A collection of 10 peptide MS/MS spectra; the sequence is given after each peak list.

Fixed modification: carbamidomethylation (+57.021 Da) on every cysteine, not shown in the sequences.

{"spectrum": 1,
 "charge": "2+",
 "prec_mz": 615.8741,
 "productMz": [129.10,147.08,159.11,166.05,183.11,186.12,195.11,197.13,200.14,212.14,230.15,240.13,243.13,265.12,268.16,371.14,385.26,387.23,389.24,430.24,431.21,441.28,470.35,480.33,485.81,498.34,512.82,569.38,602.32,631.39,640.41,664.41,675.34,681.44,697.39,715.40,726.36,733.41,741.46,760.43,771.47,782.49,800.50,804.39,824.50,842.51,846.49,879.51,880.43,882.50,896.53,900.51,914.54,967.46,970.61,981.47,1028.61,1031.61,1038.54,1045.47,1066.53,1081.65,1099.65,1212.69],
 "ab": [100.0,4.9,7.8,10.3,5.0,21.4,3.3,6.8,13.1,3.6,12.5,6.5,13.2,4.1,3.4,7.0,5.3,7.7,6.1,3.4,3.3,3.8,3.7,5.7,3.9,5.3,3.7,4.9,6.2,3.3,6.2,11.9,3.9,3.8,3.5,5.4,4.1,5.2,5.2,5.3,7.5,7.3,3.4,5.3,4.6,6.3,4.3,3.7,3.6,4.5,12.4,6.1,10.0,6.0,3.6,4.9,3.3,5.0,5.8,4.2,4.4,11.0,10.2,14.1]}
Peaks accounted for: [(389.24, "y3+ +KEL"), (733.41, "y7+"), (846.49, "y8+ +I"), (1031.61, "y10+ +GK"), (200.14, "b2+ +AK"), (385.26, "b4+ +GK"), (498.34, "b5+ +I"), (569.38, "b6+ +A"), (640.41, "b7+ +A"), (741.46, "b8+ +T"), (842.51, "b9+ +T"), (970.61, "b10+ +K"), (485.81, "b10++"), (1099.65, "b11+ +E"), (243.13, "y2-H2O+"), (715.40, "y7-H2O+"), (183.11, "b2-NH3+"), (240.13, "b3-NH3+"), (480.33, "b5-H2O+"), (824.50, "b9-H2O+"), (1081.65, "b11-H2O+"), (470.35, "a5+")]
Peptide call: AKGKIAATTKEL - very high
Mods: none
Theoretical neutral mass: 1229.7343 Da
Neutral mass: 1229.734 Da
Order not shown by the fragments: A1-K2, G3-K4

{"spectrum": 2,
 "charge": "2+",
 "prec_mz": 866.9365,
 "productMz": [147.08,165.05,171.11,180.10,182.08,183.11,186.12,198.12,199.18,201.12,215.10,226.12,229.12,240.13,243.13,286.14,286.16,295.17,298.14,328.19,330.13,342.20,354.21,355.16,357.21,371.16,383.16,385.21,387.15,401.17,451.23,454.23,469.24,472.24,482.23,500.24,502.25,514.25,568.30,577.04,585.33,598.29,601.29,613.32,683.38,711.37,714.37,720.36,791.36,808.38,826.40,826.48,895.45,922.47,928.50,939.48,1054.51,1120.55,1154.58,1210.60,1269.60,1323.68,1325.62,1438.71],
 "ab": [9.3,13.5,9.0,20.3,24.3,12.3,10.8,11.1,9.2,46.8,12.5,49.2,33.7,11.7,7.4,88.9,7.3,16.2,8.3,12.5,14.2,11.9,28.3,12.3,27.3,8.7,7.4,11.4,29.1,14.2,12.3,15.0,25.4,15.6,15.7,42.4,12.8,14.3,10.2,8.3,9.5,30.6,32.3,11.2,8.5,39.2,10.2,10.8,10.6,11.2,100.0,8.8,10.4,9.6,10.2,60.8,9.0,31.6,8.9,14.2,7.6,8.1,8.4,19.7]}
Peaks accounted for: [(182.08, "y1+ +Y"), (295.17, "y2+ +L"), (895.45, "y7+"), (1120.55, "y9+ +PQ"), (171.11, "b2+ +LG"), (286.14, "b3+ +D"), (385.21, "b4+ +V"), (500.24, "b5+ +D"), (613.32, "b6+ +L"), (1210.60, "b11+"), (1323.68, "b12+ +L"), (1438.71, "b13+ +D"), (482.23, "b5-H2O+"), (357.21, "a4+"), (472.24, "a5+"), (585.33, "a6+"), (328.19, "internal VDL"), (330.13, "internal DVD"), (342.20, "internal LDL"), (354.21, "internal PQK"), (387.15, "internal GDVD"), (454.23, "internal DLPQ"), (469.24, "internal PQKD"), (598.29, "internal PQKDE"), (711.37, "internal PQKDEL")]
Peptide call: LGDVDLPQKDELDLY - very high
Mods: none
Theoretical neutral mass: 1731.8567 Da
Neutral mass: 1731.858 Da
Order not shown by the fragments: L1-G2, P7-Q8, K9-E11

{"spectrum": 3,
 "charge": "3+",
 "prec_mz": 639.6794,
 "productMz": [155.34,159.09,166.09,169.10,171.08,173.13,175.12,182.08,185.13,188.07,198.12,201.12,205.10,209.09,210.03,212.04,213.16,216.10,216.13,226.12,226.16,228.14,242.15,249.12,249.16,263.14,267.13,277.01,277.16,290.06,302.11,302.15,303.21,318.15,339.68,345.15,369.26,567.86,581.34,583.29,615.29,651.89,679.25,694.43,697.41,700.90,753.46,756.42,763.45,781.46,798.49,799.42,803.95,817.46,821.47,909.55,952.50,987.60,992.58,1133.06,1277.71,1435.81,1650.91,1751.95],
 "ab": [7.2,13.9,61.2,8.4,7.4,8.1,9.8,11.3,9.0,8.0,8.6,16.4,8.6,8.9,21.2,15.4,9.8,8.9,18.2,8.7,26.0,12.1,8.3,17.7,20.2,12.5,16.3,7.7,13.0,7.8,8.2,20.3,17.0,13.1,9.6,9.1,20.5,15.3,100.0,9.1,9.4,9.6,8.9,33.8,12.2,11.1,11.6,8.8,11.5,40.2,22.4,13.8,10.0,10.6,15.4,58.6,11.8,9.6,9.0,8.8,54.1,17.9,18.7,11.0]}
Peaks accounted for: [(166.09, "y1+ +F"), (267.13, "y2+ +T"), (213.16, "b2+ +VL"), (369.26, "b3+ +R"), (581.34, "b5+ +PD"), (694.43, "b6+ +I"), (781.46, "b7+ +S"), (909.55, "b8+ +K"), (567.86, "b10++ +PK"), (1435.81, "b12+ +WD"), (1650.91, "b14+ +QS"), (1751.95, "b15+ +T"), (249.12, "y2-H2O+"), (763.45, "b7-H2O+"), (651.89, "b11-H2O++"), (753.46, "a7+"), (173.13, "internal IS-CO"), (198.12, "internal SK-H2O"), (201.12, "internal IS"), (216.10, "internal QS"), (216.13, "internal SK"), (226.16, "internal KP"), (302.11, "internal WD"), (159.09, "imm W")]
Peptide call: VLRPDISKPKWDQSTF - very high
Mods: none
Theoretical neutral mass: 1916.0156 Da
Neutral mass: 1916.016 Da
Order not shown by the fragments: V1-L2, P4-D5, P9-K10, W11-D12, Q13-S14

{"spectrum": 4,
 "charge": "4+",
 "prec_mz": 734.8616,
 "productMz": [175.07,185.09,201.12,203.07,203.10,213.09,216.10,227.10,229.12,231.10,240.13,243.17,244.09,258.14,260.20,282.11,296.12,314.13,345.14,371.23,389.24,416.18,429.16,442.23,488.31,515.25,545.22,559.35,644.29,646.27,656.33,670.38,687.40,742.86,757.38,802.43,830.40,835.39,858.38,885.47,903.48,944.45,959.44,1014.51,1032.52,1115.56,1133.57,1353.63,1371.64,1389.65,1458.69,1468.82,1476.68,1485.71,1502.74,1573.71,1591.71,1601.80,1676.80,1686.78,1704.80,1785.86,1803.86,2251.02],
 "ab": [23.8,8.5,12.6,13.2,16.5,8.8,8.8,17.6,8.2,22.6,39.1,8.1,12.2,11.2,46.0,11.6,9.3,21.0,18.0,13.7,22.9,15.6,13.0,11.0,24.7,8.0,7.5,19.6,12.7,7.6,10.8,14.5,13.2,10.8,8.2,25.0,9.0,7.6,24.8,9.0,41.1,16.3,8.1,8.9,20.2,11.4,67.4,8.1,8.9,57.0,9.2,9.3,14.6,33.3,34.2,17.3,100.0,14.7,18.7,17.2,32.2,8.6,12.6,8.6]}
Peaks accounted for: [(260.20, "y2+ +KL"), (389.24, "y3+ +E"), (488.31, "y4+ +V"), (559.35, "y5+ +A"), (687.40, "y6+ +Q"), (802.43, "y7+ +D"), (903.48, "y8+ +T"), (1032.52, "y9+ +E"), (1133.57, "y10+ +T"), (203.07, "b2+ +DS"), (429.16, "b4+ +PE"), (644.29, "b6+ +SK"), (858.38, "b8+ +VD"), (959.44, "b9+ +T"), (1476.68, "b14+"), (1591.71, "b15+ +D"), (1704.80, "b16+ +L"), (1803.86, "b17+ +V"), (243.17, "y2-NH3+"), (371.23, "y3-H2O+"), (670.38, "y6-NH3+"), (885.47, "y8-H2O+"), (1014.51, "y9-H2O+"), (1115.56, "y10-H2O+"), (282.11, "b3-H2O+"), (314.13, "b6-NH3++"), (1573.71, "b15-H2O+"), (1686.78, "b16-H2O+"), (1785.86, "b17-H2O+"), (944.45, "b18-NH3++"), (175.07, "a2+"), (830.40, "a8+"), (1676.80, "a16+"), (185.09, "internal SP"), (201.12, "internal VT"), (203.10, "internal TE-CO"), (213.09, "internal TE-H2O"), (216.10, "internal NT"), (227.10, "internal PE"), (229.12, "internal DL"), (231.10, "internal TE"), (240.13, "internal EK-H2O"), (244.09, "internal DQ"), (258.14, "internal EK"), (345.14, "internal TDQ"), (416.18, "internal TDQA"), (442.23, "internal PESK"), (656.33, "internal PESKVD")]
Peptide call: DSPESKVDTKSSNTDLVTETDQAVEKL - very high
Mods: none
Theoretical neutral mass: 2935.4146 Da
Neutral mass: 2935.417 Da
Order not shown by the fragments: D1-S2, P3-E4, S5-K6, V7-D8, K10-T14, K26-L27

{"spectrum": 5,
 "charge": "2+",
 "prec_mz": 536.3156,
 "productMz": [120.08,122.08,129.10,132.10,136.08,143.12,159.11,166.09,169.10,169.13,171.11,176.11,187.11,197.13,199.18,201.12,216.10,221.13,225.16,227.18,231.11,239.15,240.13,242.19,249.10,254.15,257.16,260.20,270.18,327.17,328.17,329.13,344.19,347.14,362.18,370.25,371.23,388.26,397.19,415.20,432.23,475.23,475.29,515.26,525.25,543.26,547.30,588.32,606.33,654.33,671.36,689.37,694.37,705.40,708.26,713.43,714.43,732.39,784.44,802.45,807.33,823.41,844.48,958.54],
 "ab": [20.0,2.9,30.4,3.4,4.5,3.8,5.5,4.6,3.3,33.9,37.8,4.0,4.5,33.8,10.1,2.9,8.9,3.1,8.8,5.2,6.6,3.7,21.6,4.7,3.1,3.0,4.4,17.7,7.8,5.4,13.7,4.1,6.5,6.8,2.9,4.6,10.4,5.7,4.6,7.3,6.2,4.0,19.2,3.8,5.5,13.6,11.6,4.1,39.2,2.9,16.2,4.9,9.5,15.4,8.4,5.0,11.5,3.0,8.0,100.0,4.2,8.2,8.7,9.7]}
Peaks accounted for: [(132.10, "y1+ +L"), (260.20, "y2+ +K"), (388.26, "y3+ +Q"), (475.29, "y4+ +S"), (606.33, "y5+ +M"), (705.40, "y6+ +V"), (802.45, "y7+ +P"), (958.54, "y9+ +GV"), (171.11, "b2+ +IG"), (270.18, "b3+ +V"), (370.25, "y3-H2O+"), (371.23, "y3-NH3+"), (588.32, "y5-H2O+"), (344.19, "y6-H2O++"), (784.44, "y7-H2O+"), (143.12, "a2+"), (242.19, "a3+"), (169.13, "internal VP-CO"), (197.13, "internal VP"), (216.10, "internal SQ"), (254.15, "internal GVP"), (257.16, "internal QK"), (328.17, "internal PVM"), (329.13, "internal MSQ-H2O"), (347.14, "internal MSQ"), (415.20, "internal PVMS"), (475.23, "internal MSQK"), (543.26, "internal PVMSQ"), (671.36, "internal PVMSQK")]
Peptide call: IGVPVMSQKL - very high
Mods: none
Theoretical neutral mass: 1070.6158 Da
Neutral mass: 1070.617 Da
Order not shown by the fragments: none

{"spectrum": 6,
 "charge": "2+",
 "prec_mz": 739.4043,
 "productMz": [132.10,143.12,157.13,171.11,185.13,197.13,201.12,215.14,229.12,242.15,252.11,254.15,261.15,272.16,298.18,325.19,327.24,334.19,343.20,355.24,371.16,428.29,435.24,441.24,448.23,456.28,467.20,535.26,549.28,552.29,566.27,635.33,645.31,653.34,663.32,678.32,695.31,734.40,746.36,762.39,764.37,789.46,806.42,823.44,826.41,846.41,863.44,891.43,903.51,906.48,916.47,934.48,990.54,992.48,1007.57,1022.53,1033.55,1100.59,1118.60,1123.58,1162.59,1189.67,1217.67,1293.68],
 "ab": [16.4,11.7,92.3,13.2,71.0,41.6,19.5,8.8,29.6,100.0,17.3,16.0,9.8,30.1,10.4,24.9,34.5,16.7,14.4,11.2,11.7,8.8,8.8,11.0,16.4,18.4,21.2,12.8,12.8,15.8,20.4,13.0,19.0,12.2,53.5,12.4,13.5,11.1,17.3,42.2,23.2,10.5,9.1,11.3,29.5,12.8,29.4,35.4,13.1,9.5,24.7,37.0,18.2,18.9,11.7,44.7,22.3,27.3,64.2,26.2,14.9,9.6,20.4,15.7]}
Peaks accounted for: [(132.10, "y1+ +L"), (261.15, "y2+ +E"), (826.41, "y7+"), (1022.53, "y9+ +PV"), (1123.58, "y10+ +T"), (1293.68, "y12+ +GL"), (185.13, "b2+ +AL"), (242.15, "b3+ +G"), (355.24, "b4+ +L"), (456.28, "b5+ +T"), (789.46, "b8+ +PVH"), (903.51, "b9+ +N"), (990.54, "b10+ +S"), (1118.60, "b11+ +Q"), (1217.67, "b12+ +V"), (1100.59, "b11-H2O+"), (157.13, "a2+"), (327.24, "a4+"), (428.29, "a5+"), (1189.67, "a12+"), (254.15, "internal GLT-H2O"), (272.16, "internal GLT"), (298.18, "internal TPV"), (334.19, "internal PVH"), (435.24, "internal TPVH"), (448.23, "internal PVHN"), (467.20, "internal HNSQ"), (535.26, "internal PVHNS"), (663.32, "internal PVHNSQ")]
Peptide call: ALGLTPVHNSQVEL - very high
Mods: none
Theoretical neutral mass: 1476.7936 Da
Neutral mass: 1476.794 Da
Order not shown by the fragments: A1-L2, P6-V7

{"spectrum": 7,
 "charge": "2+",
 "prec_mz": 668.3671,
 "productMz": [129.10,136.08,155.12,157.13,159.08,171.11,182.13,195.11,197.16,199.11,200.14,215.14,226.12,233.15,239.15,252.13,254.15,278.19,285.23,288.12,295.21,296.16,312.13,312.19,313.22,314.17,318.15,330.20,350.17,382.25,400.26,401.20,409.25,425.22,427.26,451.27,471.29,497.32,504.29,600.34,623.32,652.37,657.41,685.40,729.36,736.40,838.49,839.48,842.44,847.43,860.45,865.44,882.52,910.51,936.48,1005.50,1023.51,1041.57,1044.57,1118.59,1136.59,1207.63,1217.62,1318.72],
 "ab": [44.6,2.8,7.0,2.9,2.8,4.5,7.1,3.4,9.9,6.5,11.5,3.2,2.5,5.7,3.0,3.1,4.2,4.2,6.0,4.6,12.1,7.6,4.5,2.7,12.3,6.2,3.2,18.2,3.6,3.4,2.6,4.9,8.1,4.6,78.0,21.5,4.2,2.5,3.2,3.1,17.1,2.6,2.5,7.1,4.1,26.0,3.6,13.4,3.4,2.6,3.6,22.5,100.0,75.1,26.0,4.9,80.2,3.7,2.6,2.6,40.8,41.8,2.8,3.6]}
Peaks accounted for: [(451.27, "y3+ +RLY"), (623.32, "y5+ +GD"), (736.40, "y6+ +L"), (865.44, "y7+ +E"), (936.48, "y8+ +A"), (1023.51, "y9+ +S"), (1136.59, "y10+ +I"), (1207.63, "y11+ +A"), (200.14, "b2+ +KA"), (313.22, "b3+ +I"), (400.26, "b4+ +S"), (471.29, "b5+ +A"), (600.34, "b6+ +E"), (1041.57, "b10+"), (847.43, "y7-H2O+"), (1005.50, "y9-H2O+"), (1118.59, "y10-H2O+"), (182.13, "b2-H2O+"), (295.21, "b3-H2O+"), (382.25, "b4-H2O+"), (285.23, "a3+"), (159.08, "internal SA"), (171.11, "internal LG"), (288.12, "internal SAE"), (296.16, "internal AEL-H2O"), (314.17, "internal AEL"), (401.20, "internal ISAE"), (136.08, "imm Y")]
Peptide call: KAISAELGDRLY - very high
Mods: none
Theoretical neutral mass: 1334.7194 Da
Neutral mass: 1334.720 Da
Order not shown by the fragments: G8-D9, L11-Y12

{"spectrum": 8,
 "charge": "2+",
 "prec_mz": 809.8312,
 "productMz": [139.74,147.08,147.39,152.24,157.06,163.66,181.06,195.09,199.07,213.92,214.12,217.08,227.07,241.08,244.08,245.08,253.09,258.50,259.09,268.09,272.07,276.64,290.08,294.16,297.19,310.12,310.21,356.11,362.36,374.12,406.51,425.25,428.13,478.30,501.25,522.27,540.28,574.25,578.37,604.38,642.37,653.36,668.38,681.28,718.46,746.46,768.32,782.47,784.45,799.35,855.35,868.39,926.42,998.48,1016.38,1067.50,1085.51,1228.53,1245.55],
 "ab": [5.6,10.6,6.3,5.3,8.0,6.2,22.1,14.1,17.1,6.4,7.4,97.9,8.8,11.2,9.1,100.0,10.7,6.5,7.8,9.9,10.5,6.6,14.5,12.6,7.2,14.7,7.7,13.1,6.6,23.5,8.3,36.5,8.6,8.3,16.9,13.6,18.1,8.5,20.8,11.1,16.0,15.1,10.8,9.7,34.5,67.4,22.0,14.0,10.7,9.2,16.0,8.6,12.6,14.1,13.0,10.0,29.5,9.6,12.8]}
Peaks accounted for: [(425.25, "y4+"), (540.28, "y5+ +D"), (653.36, "y6+ +L"), (998.48, "y9+ +SEE"), (1085.51, "y10+ +S"), (1245.55, "y11+ +C"), (245.08, "b2+ +DE"), (374.12, "b3+ +E"), (522.27, "y5-H2O+"), (1067.50, "y10-H2O+"), (227.07, "b2-H2O+"), (356.11, "b3-H2O+"), (217.08, "a2+"), (195.09, "internal HG"), (241.08, "internal EE-H2O"), (253.09, "internal DH"), (259.09, "internal EE"), (272.07, "internal EC-H2O"), (290.08, "internal EC"), (294.16, "internal HGV"), (310.12, "internal DHG")]
Peptide call: DEECSSEELDHGVL - very high
Mods: only the fixed ones
Theoretical neutral mass: 1617.6464 Da
Neutral mass: 1617.648 Da
Order not shown by the fragments: D1-E2, S6-E8, H11-L14

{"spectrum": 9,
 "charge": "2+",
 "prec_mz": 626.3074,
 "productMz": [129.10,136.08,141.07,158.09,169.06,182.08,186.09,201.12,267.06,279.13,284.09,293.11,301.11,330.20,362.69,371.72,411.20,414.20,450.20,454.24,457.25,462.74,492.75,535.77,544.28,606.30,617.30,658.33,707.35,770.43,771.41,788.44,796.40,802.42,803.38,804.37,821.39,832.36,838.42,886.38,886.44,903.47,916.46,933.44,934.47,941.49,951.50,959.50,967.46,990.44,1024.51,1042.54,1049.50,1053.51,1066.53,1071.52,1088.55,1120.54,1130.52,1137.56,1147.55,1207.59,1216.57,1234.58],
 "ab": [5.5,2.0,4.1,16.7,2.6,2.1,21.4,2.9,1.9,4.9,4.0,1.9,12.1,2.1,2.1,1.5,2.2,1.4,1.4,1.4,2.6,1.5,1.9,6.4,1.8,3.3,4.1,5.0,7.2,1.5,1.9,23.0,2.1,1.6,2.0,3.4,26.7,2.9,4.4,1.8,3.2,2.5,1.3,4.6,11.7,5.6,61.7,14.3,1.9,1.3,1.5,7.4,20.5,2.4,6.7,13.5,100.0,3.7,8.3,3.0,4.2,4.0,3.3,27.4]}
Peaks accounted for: [(182.08, "y1+ +Y"), (362.69, "y5++"), (838.42, "y6+ +N"), (951.50, "y7+ +I"), (1066.53, "y8+ +D"), (1137.56, "y9+ +A"), (186.09, "b2+ +NA"), (301.11, "b3+ +D"), (414.20, "b4+ +I"), (941.49, "b8+"), (535.77, "b9++ +E"), (293.11, "y2-H2O+"), (450.20, "y3-NH3+"), (606.30, "y4-NH3+"), (707.35, "y5-NH3+"), (821.39, "y6-NH3+"), (411.20, "y6-NH3++"), (934.47, "y7-NH3+"), (1049.50, "y8-NH3+"), (1120.54, "y9-NH3+"), (169.06, "b2-NH3+"), (284.09, "b3-NH3+"), (462.74, "b8-NH3++"), (1053.51, "b9-NH3+"), (158.09, "a2+"), (617.30, "prec-H2O++"), (136.08, "imm Y")]
Peptide call: NADINTRREY - very high
Mods: none
Theoretical neutral mass: 1250.6004 Da
Neutral mass: 1250.600 Da
Order not shown by the fragments: T6-R8

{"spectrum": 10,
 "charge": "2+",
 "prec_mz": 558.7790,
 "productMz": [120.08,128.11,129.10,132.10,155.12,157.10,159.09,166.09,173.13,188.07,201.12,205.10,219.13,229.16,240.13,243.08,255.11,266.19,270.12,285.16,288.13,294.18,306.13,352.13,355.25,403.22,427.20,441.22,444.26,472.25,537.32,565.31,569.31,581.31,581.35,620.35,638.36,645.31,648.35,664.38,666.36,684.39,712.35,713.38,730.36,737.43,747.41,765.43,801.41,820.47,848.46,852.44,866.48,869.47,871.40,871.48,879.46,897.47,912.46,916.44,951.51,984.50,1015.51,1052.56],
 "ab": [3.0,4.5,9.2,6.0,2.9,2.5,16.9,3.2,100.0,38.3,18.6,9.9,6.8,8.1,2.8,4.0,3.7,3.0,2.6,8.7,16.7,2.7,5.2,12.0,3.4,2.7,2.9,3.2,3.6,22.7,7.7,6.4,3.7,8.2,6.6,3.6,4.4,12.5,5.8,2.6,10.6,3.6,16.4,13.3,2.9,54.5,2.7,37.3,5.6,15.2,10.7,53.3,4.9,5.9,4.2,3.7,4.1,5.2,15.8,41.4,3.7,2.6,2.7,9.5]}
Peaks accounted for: [(205.10, "y1+ +W"), (352.13, "y2+ +M(+15.99)"), (645.31, "y5+ +PPV"), (801.41, "y6+ +R"), (916.44, "y7+ +D"), (1015.51, "y8+ +V"), (201.12, "b2+ +TV"), (472.25, "b4+ +DR"), (569.31, "b5+ +P"), (285.16, "b5++"), (666.36, "b6+ +P"), (765.43, "b7+ +V"), (912.46, "b8+ +M(+15.99)"), (288.13, "y2-CH4SO+"), (581.31, "y5-CH4SO+"), (852.44, "y7-CH4SO+"), (951.51, "y8-CH4SO+"), (648.35, "b6-H2O+"), (747.41, "b7-H2O+"), (848.46, "b8-CH4SO+"), (173.13, "a2+"), (444.26, "a4+"), (638.36, "a6+"), (737.43, "a7+"), (294.18, "internal PPV"), (441.22, "internal PPVM(+15.99)"), (159.09, "imm W")]
Peptide call: TVDRPPVM(+15.99)W - very high
Mods: oxidation on M8
Theoretical neutral mass: 1115.5434 Da
Neutral mass: 1115.543 Da
Order not shown by the fragments: none

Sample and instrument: The biological source of the sample is Caenorhabditis elegans. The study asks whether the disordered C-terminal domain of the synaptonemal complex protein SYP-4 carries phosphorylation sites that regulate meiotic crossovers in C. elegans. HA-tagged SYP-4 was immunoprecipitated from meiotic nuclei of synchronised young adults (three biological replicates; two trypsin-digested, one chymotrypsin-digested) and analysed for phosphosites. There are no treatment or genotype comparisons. Digestion enzyme: chymotrypsin.